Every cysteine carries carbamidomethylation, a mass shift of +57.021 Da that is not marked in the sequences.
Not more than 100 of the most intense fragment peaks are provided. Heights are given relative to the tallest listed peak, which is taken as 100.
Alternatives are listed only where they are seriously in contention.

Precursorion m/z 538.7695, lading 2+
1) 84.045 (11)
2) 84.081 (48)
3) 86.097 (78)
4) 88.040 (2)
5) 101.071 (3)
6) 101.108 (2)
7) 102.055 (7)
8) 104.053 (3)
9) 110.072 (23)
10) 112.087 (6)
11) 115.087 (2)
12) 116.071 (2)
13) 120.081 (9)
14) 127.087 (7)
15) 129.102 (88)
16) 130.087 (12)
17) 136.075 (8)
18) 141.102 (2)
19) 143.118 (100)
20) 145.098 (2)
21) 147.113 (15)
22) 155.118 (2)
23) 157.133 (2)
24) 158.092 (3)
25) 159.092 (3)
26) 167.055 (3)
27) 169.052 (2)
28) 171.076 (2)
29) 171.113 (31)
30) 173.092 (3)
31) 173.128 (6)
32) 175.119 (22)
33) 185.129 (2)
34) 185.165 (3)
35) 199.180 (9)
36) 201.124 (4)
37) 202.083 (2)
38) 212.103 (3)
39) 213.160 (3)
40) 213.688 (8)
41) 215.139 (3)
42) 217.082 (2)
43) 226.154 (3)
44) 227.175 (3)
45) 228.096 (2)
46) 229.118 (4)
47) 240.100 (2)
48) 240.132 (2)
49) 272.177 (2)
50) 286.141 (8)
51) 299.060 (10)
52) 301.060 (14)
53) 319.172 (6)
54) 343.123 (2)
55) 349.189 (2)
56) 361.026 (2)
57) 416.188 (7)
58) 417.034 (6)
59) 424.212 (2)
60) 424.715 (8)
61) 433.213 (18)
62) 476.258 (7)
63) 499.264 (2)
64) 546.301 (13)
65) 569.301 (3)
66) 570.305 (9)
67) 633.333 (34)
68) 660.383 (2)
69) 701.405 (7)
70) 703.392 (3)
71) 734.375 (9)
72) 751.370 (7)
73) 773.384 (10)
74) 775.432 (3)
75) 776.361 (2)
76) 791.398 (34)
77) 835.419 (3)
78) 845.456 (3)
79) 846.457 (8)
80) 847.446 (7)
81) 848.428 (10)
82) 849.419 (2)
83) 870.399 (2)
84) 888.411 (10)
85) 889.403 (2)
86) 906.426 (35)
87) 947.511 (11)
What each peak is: y1 +R = 175.119; y3 +GS = 319.172; y4 +N = 433.213; y5 +I = 546.301; y6 +S = 633.333; y7 +T = 734.375; y8 +G = 791.398; y9 +D = 906.426; b2 +GL = 171.113; b3 +D = 286.141; y1-NH3 = 158.092; y4-NH3 = 416.188; y8-H2O = 773.384; y9-H2O = 888.411; y9-NH3 = 889.403; a2 = 143.118; internal SI-CO = 173.128; internal SI = 201.124; internal LD = 229.118; imm(L/I) = 86.097; imm(D) = 88.040; imm(R-NH3) = 112.087
Suggested sequence: GLDGTSINGSR
Reliability: 99%
Other possibilities: none
Modified residues: none
Chemical formula: C42H73N15O18
Calculated mass: 1075.5258 Da
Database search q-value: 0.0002
Protein match: Uncharacterized protein (DPMN_012858, A0A9D4N7S5)
Location: 64-74
Residues the ladder does not order: G1-L2, G9-S10

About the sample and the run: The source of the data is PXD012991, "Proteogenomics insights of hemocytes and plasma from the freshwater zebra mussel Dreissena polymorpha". Organism of origin: Dreissena polymorpha. Proteolytic enzyme: trypsin. Acquisition was done on Q Exactive.